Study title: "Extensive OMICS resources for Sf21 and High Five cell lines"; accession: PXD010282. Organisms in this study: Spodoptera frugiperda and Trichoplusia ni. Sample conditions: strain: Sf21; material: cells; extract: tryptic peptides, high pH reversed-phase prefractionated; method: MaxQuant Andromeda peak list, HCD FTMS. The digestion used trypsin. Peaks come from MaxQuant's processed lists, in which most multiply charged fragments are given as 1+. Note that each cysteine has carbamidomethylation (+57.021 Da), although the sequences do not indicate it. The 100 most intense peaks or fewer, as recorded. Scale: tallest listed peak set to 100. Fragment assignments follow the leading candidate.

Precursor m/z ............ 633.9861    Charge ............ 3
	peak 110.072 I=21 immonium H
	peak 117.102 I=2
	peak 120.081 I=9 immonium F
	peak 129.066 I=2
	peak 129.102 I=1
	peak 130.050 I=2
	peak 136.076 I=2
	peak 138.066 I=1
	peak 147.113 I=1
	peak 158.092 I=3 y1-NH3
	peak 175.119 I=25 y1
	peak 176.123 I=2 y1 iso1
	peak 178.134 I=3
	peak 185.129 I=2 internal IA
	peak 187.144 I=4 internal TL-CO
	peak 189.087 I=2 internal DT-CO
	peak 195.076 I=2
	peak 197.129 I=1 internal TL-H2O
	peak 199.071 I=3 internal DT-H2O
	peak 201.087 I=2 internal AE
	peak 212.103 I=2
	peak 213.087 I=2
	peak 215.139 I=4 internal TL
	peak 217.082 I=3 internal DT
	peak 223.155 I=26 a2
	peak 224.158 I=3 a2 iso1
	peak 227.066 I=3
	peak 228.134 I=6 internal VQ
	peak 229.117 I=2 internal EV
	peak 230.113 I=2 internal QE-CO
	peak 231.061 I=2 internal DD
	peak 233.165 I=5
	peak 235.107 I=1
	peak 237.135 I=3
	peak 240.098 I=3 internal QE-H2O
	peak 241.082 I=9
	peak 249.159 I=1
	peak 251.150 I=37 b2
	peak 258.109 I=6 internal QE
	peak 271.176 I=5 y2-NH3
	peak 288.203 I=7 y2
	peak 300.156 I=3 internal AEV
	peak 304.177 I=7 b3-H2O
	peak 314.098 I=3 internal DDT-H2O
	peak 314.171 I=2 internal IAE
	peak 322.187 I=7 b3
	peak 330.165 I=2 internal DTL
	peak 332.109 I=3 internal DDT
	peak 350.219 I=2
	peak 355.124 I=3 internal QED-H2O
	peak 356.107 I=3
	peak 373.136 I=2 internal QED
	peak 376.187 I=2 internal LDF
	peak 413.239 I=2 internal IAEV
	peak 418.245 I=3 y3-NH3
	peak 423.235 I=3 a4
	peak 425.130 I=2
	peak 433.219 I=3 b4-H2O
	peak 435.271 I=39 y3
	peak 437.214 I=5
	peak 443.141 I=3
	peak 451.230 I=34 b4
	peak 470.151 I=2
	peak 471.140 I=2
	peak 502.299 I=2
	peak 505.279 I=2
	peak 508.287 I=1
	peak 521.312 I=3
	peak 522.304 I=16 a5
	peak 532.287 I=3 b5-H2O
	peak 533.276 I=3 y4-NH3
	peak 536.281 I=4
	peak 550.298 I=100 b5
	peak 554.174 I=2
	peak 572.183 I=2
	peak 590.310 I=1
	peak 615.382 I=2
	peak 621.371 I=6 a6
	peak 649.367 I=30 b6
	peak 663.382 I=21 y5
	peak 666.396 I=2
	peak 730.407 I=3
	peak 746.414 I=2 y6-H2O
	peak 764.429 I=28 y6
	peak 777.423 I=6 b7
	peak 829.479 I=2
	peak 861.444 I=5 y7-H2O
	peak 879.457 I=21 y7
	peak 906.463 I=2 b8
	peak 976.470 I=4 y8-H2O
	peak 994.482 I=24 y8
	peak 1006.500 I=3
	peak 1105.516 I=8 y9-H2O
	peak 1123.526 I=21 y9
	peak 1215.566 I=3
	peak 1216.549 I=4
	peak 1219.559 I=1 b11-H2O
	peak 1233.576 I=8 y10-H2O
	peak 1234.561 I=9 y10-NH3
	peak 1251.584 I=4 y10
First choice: HIAEVVQEDDTLDFLR (almost certain)
Mods: none